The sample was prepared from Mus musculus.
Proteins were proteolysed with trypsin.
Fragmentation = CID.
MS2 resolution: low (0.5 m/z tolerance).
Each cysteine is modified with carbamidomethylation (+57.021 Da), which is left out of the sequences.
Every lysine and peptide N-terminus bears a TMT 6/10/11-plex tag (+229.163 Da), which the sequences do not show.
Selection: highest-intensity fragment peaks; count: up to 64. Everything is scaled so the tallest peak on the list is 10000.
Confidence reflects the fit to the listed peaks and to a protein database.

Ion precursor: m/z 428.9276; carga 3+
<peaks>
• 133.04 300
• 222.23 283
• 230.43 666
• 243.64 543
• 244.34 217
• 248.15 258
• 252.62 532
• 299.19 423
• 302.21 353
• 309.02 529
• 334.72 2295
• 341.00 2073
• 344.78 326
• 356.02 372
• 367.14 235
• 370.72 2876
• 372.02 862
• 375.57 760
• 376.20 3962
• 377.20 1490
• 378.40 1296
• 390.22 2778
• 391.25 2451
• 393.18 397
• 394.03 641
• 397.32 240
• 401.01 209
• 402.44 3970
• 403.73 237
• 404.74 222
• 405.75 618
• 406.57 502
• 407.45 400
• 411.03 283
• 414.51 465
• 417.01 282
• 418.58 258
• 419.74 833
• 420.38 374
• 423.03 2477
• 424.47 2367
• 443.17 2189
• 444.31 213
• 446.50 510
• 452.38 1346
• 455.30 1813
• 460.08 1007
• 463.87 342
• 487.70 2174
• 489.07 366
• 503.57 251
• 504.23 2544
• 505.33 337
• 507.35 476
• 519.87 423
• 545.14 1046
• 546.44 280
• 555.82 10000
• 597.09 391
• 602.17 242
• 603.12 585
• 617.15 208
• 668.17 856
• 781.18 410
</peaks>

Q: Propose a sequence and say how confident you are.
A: HTEALQK (90%)

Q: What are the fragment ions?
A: [(376.20, "y1"), (504.23, "y2"), (423.03, "parent-H2O^3"), (334.72, "b4^2"), (455.30, "b6^2"), (460.08, "y6^2"), (668.17, "b4"), (505.33, "y2 M+1"), (344.78, "y4^2"), (367.14, "b1")]

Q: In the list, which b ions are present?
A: b1, b4 and b6.

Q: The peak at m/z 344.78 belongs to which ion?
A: m/z 344.78, ion y4^2, the last 4 residues (ALQK), charge 2+.

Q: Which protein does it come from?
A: NFATC2-interacting protein (Nfatc2ip, O09130), residues 205 to 211.

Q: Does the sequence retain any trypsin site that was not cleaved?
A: None present.